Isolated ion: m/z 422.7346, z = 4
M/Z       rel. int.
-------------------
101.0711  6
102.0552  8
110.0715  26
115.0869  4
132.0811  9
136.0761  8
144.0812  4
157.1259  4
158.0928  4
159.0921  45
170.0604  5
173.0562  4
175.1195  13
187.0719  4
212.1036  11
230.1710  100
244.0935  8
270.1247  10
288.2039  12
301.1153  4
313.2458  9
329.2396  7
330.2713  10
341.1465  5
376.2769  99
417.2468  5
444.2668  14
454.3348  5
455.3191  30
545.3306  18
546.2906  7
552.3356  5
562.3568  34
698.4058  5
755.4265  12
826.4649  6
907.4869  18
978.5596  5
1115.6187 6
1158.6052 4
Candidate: K[TMT6plex]PNEGADGQWK[TMT6plex] (confidence 90%); or [TMT6plex]-KPNEGADGQWK[TMT6plex] (confidence 5%)
Modifications: a TMT 6/10/11-plex tag on K1 and a TMT 6/10/11-plex tag on K11 | Chemical formula: C69[13C]8H120N18[15N]2O22 | Calculated monoisotopic mass: 1686.9095 Da | Precursor mass error: -0.1 ppm | Matched intensity: 70% | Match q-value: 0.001 | Species: Homo sapiens | Precursor neutral mass: 1686.909 Da
Peak assignments under the best match:
y1+ 376.28
y2+ 562.36
b2+ 455.32
b4+ 698.41
b5+ 755.43
b6+ 826.46
y2-NH3+ 545.33
b3-NH3+ 552.34
a1+ 330.27
int(DG) 173.06
int(EG) 187.07
int(PN) 212.10
int(NE) 244.09
int(NEG) 301.12
int(PNE) 341.15
immonium Q 101.07
immonium E 102.06
immonium W 159.09
whole tag 230.17

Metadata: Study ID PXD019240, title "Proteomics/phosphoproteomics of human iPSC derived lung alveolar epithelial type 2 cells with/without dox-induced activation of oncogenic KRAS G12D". Species sampled: Homo sapiens. Cleaved with trypsin. The mass spectrometer used for acquisition was Q Exactive HF-X. Charge deconvolution was applied to those fragments whose charge was readable.